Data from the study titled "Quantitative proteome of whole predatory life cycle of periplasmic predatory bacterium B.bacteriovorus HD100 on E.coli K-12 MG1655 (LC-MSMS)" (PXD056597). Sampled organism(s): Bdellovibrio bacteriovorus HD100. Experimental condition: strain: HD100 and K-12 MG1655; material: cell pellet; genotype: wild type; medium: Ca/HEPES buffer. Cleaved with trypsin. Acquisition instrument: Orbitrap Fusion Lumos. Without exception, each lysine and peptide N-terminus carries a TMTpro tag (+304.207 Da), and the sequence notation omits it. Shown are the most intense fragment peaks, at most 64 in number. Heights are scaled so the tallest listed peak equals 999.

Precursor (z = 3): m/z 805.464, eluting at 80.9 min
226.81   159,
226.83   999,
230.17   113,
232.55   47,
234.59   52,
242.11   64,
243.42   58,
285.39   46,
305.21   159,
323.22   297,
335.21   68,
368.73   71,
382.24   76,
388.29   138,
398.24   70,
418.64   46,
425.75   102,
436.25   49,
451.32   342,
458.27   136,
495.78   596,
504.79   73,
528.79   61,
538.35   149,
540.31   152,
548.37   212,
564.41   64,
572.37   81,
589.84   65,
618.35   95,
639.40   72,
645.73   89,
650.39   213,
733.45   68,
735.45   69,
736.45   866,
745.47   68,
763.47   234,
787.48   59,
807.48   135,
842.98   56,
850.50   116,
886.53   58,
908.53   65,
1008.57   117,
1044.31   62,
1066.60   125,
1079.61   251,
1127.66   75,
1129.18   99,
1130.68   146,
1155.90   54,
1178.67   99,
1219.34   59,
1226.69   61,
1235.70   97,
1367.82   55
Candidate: MTLLSTGAVGIGTTAPTSK, confident, 99%
Modified residues: only the fixed ones | Formula: C93[13C]14H186N22[15N]4O33S | Theoretical neutral mass: 2413.3747 Da | Share of listed intensity explained: 39% | Bond coverage: 15 of 18 | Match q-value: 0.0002 | Taxon: Bdellovibrio bacteriovorus | Observed mass: 2413.370 Da
Peaks accounted for: 451.32 y1 +K; 538.35 y2 +S; 639.40 y3 +T; 736.45 y4 +P; 368.73 y4++; 807.48 y5 +A; 908.53 y6 +T; 1066.60 y8 +GT; 436.25 b1 +M; 650.39 b3 +TL; 763.47 b4 +L; 850.50 b5 +S; 1008.57 b7 +TG; 1079.61 b8 +A; 1178.67 b9 +V; 1235.70 b10 +G; 305.21 cleaved tag